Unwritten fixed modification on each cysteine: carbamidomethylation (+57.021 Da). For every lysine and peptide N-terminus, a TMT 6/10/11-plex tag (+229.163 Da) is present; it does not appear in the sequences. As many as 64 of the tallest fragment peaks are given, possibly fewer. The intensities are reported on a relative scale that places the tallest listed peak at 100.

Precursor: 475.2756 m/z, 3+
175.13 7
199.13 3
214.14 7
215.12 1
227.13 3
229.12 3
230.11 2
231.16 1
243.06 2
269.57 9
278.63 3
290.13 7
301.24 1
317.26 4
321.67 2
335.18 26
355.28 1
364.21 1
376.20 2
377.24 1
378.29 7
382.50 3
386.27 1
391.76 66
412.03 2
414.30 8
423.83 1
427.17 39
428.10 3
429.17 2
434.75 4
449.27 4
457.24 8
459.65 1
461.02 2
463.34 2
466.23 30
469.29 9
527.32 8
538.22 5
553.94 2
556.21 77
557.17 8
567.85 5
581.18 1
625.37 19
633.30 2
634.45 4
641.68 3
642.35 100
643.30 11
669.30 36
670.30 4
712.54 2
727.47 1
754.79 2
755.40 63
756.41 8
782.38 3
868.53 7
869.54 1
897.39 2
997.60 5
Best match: AILDILEHDR
Match confidence: 99%
Mods: only the fixed ones
Chemical formula: C60[13C]4H107N16[15N]O19
Precursor error: +1.1 ppm
Backbone bonds with an ion: 8 of 9
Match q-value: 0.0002
Source protein: Caspase recruitment domain-containing protein 11 (CARD11, Q9BXL7)
Observed mass: 1422.805 Da
Stretches of unproven order: A1-I2
Marked peaks:
175.13 7 y1
199.13 3 ?
214.14 7 y3 2+
215.12 1 ?
227.13 3 ?
229.12 3 ?
230.11 2 ?
231.16 1 ?
243.06 2 ?
269.57 9 ?
278.63 3 y4 2+
290.13 7 y2
301.24 1 ?
317.26 4 ?
321.67 2 ?
335.18 26 y5 2+
355.28 1 ?
364.21 1 ?
376.20 2 ?
377.24 1 ?
378.29 7 b5 2+
382.50 3 ?
386.27 1 ?
391.76 66 y6 2+
412.03 2 ?
414.30 8 b2
423.83 1 ?
427.17 39 y3
428.10 3 y3 isotope
429.17 2 ?
434.75 4 b6 2+
449.27 4 y7 2+
457.24 8 ?
459.65 1 ?
461.02 2 ?
463.34 2 ?
466.23 30 ?
469.29 9 parent-H2O 3+
527.32 8 b3
538.22 5 y4-H2O
553.94 2 ?
556.21 77 y4
557.17 8 y4 isotope
567.85 5 b8 2+
581.18 1 ?
625.37 19 b9 2+
633.30 2 ?
634.45 4 ?
641.68 3 ?
642.35 100 b4
643.30 11 b4 isotope
669.30 36 y5
670.30 4 y5 isotope
712.54 2 ?
727.47 1 ?
754.79 2 ?
755.40 63 b5
756.41 8 b5 isotope
782.38 3 y6
868.53 7 b6
869.54 1 b6 isotope
897.39 2 y7
997.60 5 b7

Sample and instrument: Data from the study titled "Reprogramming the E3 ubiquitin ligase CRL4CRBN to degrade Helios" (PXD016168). The sample under study is from Homo sapiens. Recorded for this sample: run type: fraction series; strain: Jurkat; material: cells; health: T-cell acute lymphoblastic leukemia cell line; time: 4 hours; tmt channels: vehicle (DMSO) x3, ALV1 1 µM, ALV2 1 µM; fraction: 1. Digestion was done with trypsin. Fragmentation: CID; instrument: Orbitrap Fusion Lumos. Fragments were measured at unit resolution, so match them within 0.5 m/z.